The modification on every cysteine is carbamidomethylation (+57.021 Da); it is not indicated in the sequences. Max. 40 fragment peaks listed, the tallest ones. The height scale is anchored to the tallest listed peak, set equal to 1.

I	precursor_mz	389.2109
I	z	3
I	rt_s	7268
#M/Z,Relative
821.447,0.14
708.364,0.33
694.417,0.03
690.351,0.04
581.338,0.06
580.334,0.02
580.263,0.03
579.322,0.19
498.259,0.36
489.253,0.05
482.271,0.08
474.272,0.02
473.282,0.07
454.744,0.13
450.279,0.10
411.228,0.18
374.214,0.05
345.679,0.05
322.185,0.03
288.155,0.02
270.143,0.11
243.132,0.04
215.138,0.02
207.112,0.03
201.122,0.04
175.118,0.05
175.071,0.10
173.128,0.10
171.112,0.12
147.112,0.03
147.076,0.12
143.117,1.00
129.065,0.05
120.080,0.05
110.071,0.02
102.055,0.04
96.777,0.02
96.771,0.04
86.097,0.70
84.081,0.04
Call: GISSLEEFRK
Assignment confidence: firm, 99%
Modified residues: none
Molecular formula: C51H84N14O17
Calculated mass: 1164.6139 Da
Mass error: -2.6 ppm
Bond coverage: 7 of 9
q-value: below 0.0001
Residues the ladder does not order: G1-I2, F8-R9
Annotated peaks: 143.12 [a2], 86.10 [immonium L/I], 498.26 [y8++], 708.36 [y5], 579.32 [y4], 411.23 [y6++], 821.45 [y6], 454.74 [y7++], 171.11 [b2], 147.08 [int. SS-CO], 270.14 [int. ISS-H2O], 175.07 [int. SS], 450.28 [y3], 173.13 [int. IS-CO], 489.25 [y8-H2O++], 120.08 [immonium F], 345.68 [y5-H2O++], 84.08 [immonium K-NH3], 243.13 [int. LE], 102.06 [immonium E], 690.35 [y5-H2O], 201.12 [int. IS], 147.11 [y1], 215.14 [int. LE-CO], 288.16 [int. ISS]
Another precursor seems to contribute: RPIDVLVQAR, charge 3, m/z 389.57; its peaks: 175.12 [y1], 374.21 [y3], 473.28 [y4], 482.27 [b4], 581.34 [b5], 694.42 [b6]

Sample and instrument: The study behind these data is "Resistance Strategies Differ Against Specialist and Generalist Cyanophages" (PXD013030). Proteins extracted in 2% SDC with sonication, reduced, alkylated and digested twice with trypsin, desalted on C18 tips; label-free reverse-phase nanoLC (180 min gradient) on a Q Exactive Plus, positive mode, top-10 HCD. Sample conditions: organism: Synechococcus; treatment: cyanophage infection. Proteolysis: trypsin. Fragmentation = HCD.